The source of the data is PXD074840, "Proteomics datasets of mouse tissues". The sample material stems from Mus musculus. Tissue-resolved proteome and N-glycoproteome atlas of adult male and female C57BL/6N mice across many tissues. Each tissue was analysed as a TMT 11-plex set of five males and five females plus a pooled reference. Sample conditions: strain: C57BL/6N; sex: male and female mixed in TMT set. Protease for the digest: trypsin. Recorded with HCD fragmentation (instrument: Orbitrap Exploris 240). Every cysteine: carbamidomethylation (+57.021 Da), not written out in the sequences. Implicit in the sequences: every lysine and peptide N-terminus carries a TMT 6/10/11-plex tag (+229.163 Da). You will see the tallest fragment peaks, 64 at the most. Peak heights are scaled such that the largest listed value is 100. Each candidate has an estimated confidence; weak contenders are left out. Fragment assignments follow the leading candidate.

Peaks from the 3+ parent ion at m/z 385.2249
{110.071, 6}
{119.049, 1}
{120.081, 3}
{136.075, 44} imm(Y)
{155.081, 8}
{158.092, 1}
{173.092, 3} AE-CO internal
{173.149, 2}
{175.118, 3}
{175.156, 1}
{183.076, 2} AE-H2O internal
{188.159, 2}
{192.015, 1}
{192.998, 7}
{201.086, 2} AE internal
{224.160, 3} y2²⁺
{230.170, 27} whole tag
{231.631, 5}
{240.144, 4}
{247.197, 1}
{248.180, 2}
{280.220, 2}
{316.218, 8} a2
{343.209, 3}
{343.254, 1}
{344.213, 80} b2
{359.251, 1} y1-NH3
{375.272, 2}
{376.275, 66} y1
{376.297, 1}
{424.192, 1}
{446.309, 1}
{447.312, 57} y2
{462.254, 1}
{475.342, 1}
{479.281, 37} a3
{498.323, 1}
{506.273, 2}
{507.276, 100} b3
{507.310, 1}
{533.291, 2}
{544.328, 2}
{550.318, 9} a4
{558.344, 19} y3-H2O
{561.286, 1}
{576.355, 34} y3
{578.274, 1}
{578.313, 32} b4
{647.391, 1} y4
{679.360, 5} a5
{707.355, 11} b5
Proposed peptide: GGYAEAK
Probability: 70%